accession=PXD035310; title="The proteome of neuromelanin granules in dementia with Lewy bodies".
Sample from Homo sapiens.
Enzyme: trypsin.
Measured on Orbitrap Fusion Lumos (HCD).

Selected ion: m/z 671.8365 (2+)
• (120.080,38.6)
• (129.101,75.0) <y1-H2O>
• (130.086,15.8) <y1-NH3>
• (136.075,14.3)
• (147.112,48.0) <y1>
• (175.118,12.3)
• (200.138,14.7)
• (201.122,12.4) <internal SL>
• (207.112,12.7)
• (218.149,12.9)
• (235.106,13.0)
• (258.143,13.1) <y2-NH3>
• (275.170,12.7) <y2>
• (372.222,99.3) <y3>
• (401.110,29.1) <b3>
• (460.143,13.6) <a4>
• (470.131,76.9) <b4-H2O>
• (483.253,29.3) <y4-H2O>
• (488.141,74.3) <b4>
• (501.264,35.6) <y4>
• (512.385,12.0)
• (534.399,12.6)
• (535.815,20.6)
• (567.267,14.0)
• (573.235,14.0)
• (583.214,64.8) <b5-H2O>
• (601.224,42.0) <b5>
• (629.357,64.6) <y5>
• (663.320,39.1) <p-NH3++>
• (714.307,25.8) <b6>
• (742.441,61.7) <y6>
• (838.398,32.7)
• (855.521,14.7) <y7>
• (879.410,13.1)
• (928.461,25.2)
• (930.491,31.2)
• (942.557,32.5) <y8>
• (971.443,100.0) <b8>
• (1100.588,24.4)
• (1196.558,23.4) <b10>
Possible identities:
- C[Carbamidomethyl]EQ[Ammonia-loss]SLLKEPQK | 0.60